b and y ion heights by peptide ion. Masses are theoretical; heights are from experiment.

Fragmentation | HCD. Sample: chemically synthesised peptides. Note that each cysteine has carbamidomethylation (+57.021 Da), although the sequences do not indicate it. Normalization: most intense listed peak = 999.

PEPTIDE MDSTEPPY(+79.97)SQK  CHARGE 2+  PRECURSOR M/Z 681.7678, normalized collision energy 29
147.113 10 y1+
247.075 110 b2+
334.107 40 b3+
400.173 90 y6++
564.197 50 b5+
702.286 70 y5+
799.339 999 y6+
928.381 30 y7+
1029.429 50 y8+
1116.461 60 y9+
1231.488 30 y10+

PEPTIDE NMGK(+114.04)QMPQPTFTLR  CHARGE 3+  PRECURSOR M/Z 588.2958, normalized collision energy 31
175.119 60 y1+
246.091 70 b2+
303.112 10 b3+
367.713 160 y6++
389.251 30 y3+
402.678 20 b6++
451.205 20 b7++
480.269 70 y8++
536.319 90 y4+
545.250 20 b4+
545.789 20 y9++
637.367 80 y5+
673.309 60 b5+
730.888 10 y11++
734.420 999 y6+
759.398 40 y12++
804.349 140 b6+
862.478 40 y7+
901.402 10 b7+
959.531 270 y8+
1029.460 20 b8+
1090.571 30 y9+
1218.630 20 y10+

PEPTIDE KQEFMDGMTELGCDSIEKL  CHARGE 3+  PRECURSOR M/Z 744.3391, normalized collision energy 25
132.102 210 y1+
260.197 330 y2+
389.239 210 y3+
461.221 90 y8++
517.763 150 y9++
589.356 130 y5+
599.249 180 b10++
632.808 140 y11++
655.791 110 b11++
664.312 100 b5+
704.383 130 y6+
779.339 110 b6+
836.361 150 b7+
864.413 240 y7+
921.435 999 y8+
967.401 240 b8+
1034.519 320 y9+
1050.458 150 b18++
1068.449 150 b9+
1163.561 140 y10+
1197.491 310 b10+
1264.609 80 y11+

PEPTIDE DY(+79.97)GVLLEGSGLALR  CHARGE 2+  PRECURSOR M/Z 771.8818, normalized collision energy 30
175.119 80 y1+
288.203 40 y2+
359.064 270 b2+
359.240 70 y3+
416.085 649 b3+
515.154 430 b4+
529.346 90 y5+
616.378 70 y6+
628.238 150 b5+
673.399 669 y7+
741.322 20 b6+
802.442 769 y8+
870.365 10 b7+
915.526 829 y9+
1028.610 999 y10+
1127.678 80 y11+
1184.700 160 y12+

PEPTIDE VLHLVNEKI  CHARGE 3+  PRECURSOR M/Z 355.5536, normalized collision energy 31
132.102 120 y1+
213.160 80 b2+
260.197 360 y2+
350.219 999 b3+
389.239 70 y3+
426.751 230 y7++
463.303 250 b4+
483.293 40 y8++
503.282 190 y4+
562.371 20 b5+
602.351 190 y5+
715.435 180 y6+
852.494 40 y7+

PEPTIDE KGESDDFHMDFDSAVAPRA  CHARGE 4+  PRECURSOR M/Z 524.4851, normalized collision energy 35
172.108 60 y3++
186.124 30 b2+
207.627 50 y4++
246.156 40 y2+
257.161 60 y5++
315.166 20 b3+
343.209 809 y3+
414.246 999 y4+
458.693 120 b8++
513.314 679 y5+
517.225 20 b5+
524.214 20 b9++
581.727 340 b10++
584.352 90 y6+
632.252 60 b6+
655.261 100 b11++
671.383 30 y7+
712.775 280 b12++
756.291 150 b13++
779.321 40 b7+
786.410 10 y8+
791.809 70 b14++
916.380 40 b8+
1047.420 10 b9+

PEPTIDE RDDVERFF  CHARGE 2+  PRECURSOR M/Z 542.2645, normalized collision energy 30
166.086 240 y1+
272.135 220 b2+
313.155 200 y2+
386.191 829 b6++
387.162 759 b3+
459.725 260 b7++
486.231 230 b4+
598.298 50 y4+
615.273 320 b5+
697.367 999 y5+
812.394 210 y6+
927.421 190 y7+

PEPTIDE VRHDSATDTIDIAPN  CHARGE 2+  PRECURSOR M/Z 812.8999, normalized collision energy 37
133.061 80 y1+
230.114 999 y2+
256.177 30 b2+
301.151 90 y3+
384.193 20 b7++
393.236 20 b3+
441.707 130 b8++
492.231 130 b9++
508.263 140 b4+
548.773 10 b10++
595.295 30 b5+
606.286 140 b11++
666.332 50 b6+
767.379 30 b7+
882.406 230 b8+
983.454 60 b9+
1096.538 20 b10+
1211.565 430 b11+
1324.649 50 b12+
1395.686 50 b13+